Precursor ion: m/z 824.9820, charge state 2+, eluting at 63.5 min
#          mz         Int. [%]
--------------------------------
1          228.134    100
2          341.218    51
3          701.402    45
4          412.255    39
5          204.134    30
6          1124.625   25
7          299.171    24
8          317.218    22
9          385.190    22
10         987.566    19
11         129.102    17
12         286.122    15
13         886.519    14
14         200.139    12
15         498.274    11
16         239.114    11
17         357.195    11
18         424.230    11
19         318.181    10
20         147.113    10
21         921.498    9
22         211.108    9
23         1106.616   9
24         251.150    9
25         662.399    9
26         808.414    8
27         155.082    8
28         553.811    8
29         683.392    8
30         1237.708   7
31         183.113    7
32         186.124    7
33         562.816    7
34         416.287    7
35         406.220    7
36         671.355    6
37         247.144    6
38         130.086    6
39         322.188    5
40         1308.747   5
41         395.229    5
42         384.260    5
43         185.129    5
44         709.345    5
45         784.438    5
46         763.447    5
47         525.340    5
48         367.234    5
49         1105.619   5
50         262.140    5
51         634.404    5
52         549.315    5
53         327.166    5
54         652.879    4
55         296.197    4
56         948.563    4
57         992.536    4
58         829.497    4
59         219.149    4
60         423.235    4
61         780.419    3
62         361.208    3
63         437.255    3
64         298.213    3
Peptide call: INIAIHTGKPGMVIGK
Confidence in the match: 99%
Modified residues: none | Precursor mass error: +0.0 ppm | Intensity explained: 82% | Cleavages seen: 12 of 15 | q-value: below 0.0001 | Protein match: Small ribosomal subunit protein uS3 (rpsC, P66552) | Measured neutral mass: 1647.949 Da | Stretches of unproven order: I1-N2, P10-M12
Assignments:
y1 147.11
y2 204.13
y3 317.22
y4 416.29
y7 701.40
y8 829.50
y9 886.52
y10 987.57
y11 1124.63
y11 2+ 562.82
y12 1237.71
y13 1308.75
b2 228.13
b3 341.22
b4 412.26
b5 525.34
b6 662.40
b7 763.45
b9 948.56
y1-H2O 129.10
y1-NH3 130.09
y2-H2O 186.12
y11-H2O 1106.62
y11-H2O 2+ 553.81
b2-NH3 211.11
b4-NH3 395.23
a2 200.14
a4 384.26
a6 634.40
int PG 155.08
int IA 185.13
int HT 239.11
int IH 251.15
int PGM 286.12
int IAI 298.21
int NIA 299.17
int AIH 322.19
int PGMV 385.19
int AIHT 423.24
int HTGK 424.23
int PGMVI 498.27

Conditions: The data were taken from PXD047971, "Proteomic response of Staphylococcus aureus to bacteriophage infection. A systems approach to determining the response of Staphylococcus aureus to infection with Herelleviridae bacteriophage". The sample analysed here came from Staphylococcus aureus. Conditions of this sample: strain: SA191REV (sequence type 239); material: cells; medium: LB. The protein sample was treated with trypsin for digestion. The mass spectrometer used for acquisition was Q Exactive HF.